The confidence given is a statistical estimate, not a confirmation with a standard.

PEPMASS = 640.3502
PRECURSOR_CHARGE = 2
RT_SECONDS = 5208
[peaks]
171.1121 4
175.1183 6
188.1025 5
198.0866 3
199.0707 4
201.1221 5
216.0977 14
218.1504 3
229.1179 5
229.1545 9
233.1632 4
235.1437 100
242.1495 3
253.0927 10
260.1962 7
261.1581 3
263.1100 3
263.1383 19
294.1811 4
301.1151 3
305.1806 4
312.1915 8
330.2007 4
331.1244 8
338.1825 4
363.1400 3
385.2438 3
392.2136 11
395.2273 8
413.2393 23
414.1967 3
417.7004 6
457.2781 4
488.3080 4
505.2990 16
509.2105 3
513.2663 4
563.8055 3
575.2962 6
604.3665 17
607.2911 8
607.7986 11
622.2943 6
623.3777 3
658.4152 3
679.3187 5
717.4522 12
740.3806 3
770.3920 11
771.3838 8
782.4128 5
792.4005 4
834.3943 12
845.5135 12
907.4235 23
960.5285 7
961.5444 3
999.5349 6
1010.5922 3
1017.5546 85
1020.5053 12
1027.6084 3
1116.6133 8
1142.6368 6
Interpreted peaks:
y2 218.1504
y3 305.1806
y4 392.2136
y5 505.2990
y6 604.3665
y7 717.4522
y9 845.5135
y10 960.5285
y11 1017.5546
y12 1116.6133
b2 263.1383
y2-NH3 201.1221
y11-H2O 999.5349
a2 235.1437
internal GAI 242.1495
internal GDGA 301.1151
Suggested sequence: YVGDGAIVLSSAK (confidence 0.99)
PTMs: none; Chemical formula: C57H94N14O19; Theoretical neutral mass: 1278.6820 Da; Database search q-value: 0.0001; Protein match: Probable GTP-binding protein EngB (engB, O67679); Precursor neutral mass: 1278.686 Da; Residues whose order the peaks leave open: G5-A6, A12-K13

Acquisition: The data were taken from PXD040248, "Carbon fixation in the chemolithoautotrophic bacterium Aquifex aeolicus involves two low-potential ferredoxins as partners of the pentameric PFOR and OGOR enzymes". The origin of the sample is Aquifex aeolicus. Recorded for this sample: strain: VF5; material: cells; medium: SME mineral medium with thiosulfate under H2/CO2; time: late exponential phase; extract: total protein extract (5% SDS), S-Trap digestion. Peptides were generated by digestion with trypsin. Recorded with HCD fragmentation (instrument: Q Exactive).